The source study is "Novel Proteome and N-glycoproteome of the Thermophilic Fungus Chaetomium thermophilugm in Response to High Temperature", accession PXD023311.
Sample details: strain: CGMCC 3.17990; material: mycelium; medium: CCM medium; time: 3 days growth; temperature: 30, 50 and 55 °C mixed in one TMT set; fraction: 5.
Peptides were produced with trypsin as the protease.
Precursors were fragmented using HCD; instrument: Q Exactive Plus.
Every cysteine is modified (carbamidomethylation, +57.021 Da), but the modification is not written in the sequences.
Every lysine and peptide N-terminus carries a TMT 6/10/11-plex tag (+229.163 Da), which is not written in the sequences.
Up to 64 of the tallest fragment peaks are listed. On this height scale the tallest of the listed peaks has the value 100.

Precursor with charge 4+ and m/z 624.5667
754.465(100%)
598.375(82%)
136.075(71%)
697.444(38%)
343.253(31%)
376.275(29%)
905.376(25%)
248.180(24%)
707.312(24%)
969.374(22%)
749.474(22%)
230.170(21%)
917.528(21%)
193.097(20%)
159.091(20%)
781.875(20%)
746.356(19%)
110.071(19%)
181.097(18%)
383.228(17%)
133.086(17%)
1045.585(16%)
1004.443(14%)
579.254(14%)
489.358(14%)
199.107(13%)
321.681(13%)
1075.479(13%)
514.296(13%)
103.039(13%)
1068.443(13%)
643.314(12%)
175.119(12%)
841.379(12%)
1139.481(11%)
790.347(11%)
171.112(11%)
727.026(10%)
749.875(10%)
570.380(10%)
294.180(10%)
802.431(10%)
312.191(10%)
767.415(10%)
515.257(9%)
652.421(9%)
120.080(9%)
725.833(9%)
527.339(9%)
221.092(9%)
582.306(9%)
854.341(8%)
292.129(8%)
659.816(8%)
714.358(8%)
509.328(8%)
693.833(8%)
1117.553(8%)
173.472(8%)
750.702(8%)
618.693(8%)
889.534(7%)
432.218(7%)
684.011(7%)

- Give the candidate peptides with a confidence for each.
  IPSAVGYQPTLAVDM[+15.9949]GAM[+15.9949]QER
Chance of being right: 0.99
Lower-ranked matches: none close

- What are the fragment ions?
  - 136.08: imm Y
- 171.11: int AV
- 175.12: y1
- 181.10: int PT-H2O
- 193.10: int GY-CO
- 199.11: int PT
- 221.09: int GY
- 230.17: tag ion
- 292.13: int YQ
- 294.18: int PTL-H2O
- 312.19: int PTL
- 343.25: b1
- 383.23: int PTLA
- 432.22: y3
- 509.33: b3-H2O
- 515.26: y4-CH4SO
- 527.34: b3
- 570.38: a4
- 579.25: y4
- 598.38: b4
- 643.31: y6-CH4SO
- 693.83: y13-CH4SO 2+
- 697.44: b5
- 707.31: y6
- 725.83: y13 2+
- 754.47: b6
- 790.35: y7-CH4SO
- 854.34: y7
- 889.53: a7
- 905.38: y8-CH4SO
- 917.53: b7
- 969.37: y8
- 1004.44: y9-CH4SO
- 1045.59: b8
- 1068.44: y9
- 1075.48: y10-CH4SO
- 1139.48: y10

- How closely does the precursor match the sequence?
  Theoretical m/z = 624.5672, thus error = -0.9 ppm.

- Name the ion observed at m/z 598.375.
  At m/z 598.375: b4, corresponding to the first 4 residues (IPSA), charge 1+.